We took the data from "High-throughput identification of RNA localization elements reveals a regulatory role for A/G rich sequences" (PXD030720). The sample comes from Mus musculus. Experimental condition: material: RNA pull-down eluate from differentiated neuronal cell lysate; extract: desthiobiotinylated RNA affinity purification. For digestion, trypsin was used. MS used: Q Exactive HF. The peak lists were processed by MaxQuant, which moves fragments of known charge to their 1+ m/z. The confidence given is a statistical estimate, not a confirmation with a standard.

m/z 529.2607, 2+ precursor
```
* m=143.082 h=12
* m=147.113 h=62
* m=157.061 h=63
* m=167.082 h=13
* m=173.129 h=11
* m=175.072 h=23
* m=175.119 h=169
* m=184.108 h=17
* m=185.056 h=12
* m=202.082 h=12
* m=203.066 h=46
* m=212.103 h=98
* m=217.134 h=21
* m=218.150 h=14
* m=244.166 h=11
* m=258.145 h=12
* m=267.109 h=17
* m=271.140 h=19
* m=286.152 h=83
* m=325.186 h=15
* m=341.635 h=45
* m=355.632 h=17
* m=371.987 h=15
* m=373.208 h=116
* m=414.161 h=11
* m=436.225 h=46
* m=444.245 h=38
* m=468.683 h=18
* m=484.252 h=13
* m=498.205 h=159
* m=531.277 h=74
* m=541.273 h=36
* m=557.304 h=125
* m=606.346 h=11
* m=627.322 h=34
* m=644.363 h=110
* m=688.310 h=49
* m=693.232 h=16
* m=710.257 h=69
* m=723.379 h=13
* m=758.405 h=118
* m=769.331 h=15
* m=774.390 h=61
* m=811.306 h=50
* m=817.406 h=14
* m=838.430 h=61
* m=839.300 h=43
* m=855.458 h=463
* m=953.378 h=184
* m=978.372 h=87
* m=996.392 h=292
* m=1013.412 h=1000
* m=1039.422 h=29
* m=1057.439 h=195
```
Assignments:
- 147.113: y1
- 175.072: a2
- 185.056: b2-H2O
- 203.066: b2
- 258.145: y2-H2O
- 325.186: internal PNL
- 373.208: y3
- 414.161: b4
- 444.245: y4
- 531.277: y5
- 644.363: y6
- 758.405: y7
- 838.430: y8-NH3
- 855.458: y8
Candidate sequences:
* SDPNLSAPEK 0.99
Formula: C44H72N12O18
Calculated mass: 1056.5088 Da
Mass error: -1.8 ppm
Intensity explained: 27%
Bonds covered: 7 of 9
Observed mass: 1056.507 Da
Residues the ladder does not order: S1-D2, P8-E9